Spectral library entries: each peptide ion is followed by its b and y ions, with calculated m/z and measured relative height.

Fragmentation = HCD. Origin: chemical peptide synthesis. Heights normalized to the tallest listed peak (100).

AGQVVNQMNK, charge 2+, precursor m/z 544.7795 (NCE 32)
129.066	23	b2
147.113	9	y1
257.124	82	b3
261.156	24	y2
317.652	1	y5^2+
356.193	24	b4
367.187	2	y6^2+
392.196	19	y3
416.721	1	y7^2+
455.261	4	b5
480.750	1	y8^2+
509.261	1	y9^2+
520.255	11	y4
569.304	1	b6
634.298	64	y5
733.366	100	y6
828.403	1	b8
832.435	69	y7
960.493	3	y8
1017.515	3	y9

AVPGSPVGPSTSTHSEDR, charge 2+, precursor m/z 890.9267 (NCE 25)
171.113	1	b2
175.119	1	y1
290.146	1	y2
412.219	2	b5
506.221	1	y4
587.260	1	y11^2+
608.340	1	b7
643.279	1	y5
665.362	1	b8
685.321	10	y13^2+
728.837	2	y14^2+
744.327	1	y6
757.348	1	y15^2+
805.874	100	y16^2+
831.359	1	y7
849.446	1	b10
855.408	1	y17^2+
932.407	1	y8
1019.439	1	y9
1116.492	3	y10
1173.513	4	y11
1272.582	1	y12
1275.633	1	b14
1369.634	5	y13
1456.666	1	y14
1491.707	1	b16
1513.688	1	y15
1606.734	1	b17
1610.740	1	y16

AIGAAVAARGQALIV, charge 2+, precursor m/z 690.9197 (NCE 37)
118.086	8	y1
185.128	60	b2
231.170	41	y2
242.150	100	b3
313.187	39	b4
384.224	22	b5
419.748	3	b10^2+
483.293	10	b6
483.778	12	b11^2+
519.296	6	b12^2+
554.330	6	b7
625.367	2	b8
756.473	10	y7
781.468	19	b9
827.510	22	y8
838.489	19	b10
898.547	71	y9
966.548	46	b11
997.615	50	y10
1037.585	66	b12
1068.652	49	y11
1139.690	7	y12
1150.669	60	b13
1196.711	56	y13

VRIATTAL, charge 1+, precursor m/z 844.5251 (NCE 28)
256.177	58	b2
369.261	35	b3
440.298	18	b4
589.356	46	y6
642.393	29	b6
713.430	100	b7

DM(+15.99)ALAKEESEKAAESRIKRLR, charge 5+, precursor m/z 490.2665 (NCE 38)
175.119	100	y1
263.070	33	b2
288.203	10	y2
310.210	59	y7^3+
334.107	22	b3
400.583	24	y10^3+
443.281	31	y11^3+
464.812	26	y7^2+
515.306	25	y13^3+
558.320	28	y14^3+
564.852	19	y9^2+
600.370	60	y10^2+
601.334	31	y15^3+
644.032	15	y16^3+
664.418	22	y11^2+
667.711	18	y17^3+
728.939	13	y12^2+
772.455	19	y13^2+
836.976	17	y14^2+
901.498	20	y15^2+

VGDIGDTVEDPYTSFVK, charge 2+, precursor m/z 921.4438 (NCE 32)
147.113	8	y1
157.097	10	b2
246.181	5	y2
272.124	100	b3
385.208	7	b4
393.250	7	y3
442.230	5	b5
480.282	16	y4
557.257	5	b6
581.329	14	y5
658.304	6	b7
744.393	3	y6
757.373	2	b8
841.445	67	y7
956.472	15	y8
1001.442	2	b10
1085.515	24	y9
1184.583	12	y10
1285.631	12	y11
1400.658	6	y12
1457.679	23	y13

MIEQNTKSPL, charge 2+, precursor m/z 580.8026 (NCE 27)
132.102	1	y1
229.155	100	y2
245.132	51	b2
316.187	28	y3
374.174	16	b3
394.219	2	y7^2+
444.282	13	y4
458.740	12	y8^2+
466.729	4	b8^2+
502.233	6	b4
515.255	13	b9^2+
545.329	12	y5
616.276	6	b5
659.372	22	y6
717.324	10	b6
787.431	23	y7
845.419	11	b7
916.473	76	y8
932.451	64	b8
1029.557	9	y9

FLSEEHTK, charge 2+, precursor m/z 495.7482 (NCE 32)
147.113	7	y1
248.160	5	y2
261.160	13	b2
348.192	1	b3
365.672	4	y6^2+
385.219	10	y3
422.214	3	y7^2+
514.262	10	y4
643.305	6	y5
730.337	100	y6
843.421	18	y7
844.384	9	b7

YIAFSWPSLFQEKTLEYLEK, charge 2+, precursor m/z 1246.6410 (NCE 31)
147.113	10	y1
276.155	19	y2
277.155	82	b2
348.192	100	b3
389.239	23	y3
495.260	18	b4
552.303	39	y4
582.292	29	b5
681.345	20	y5
768.372	13	b6
794.429	13	y6
814.432	4	y13^2+
862.959	80	y14^2+
895.477	28	y7
955.999	39	y15^2+
999.515	17	y16^2+
1023.572	22	y8
1073.049	18	y17^2+
1108.567	18	y18^2+
1109.067	44	b18^2+
1152.615	23	y9
1165.109	7	y19^2+
1212.609	3	b10
1280.673	12	y10
1427.742	23	y11
1540.826	4	y12
1597.805	3	b13
1627.858	9	y13
1724.911	70	y14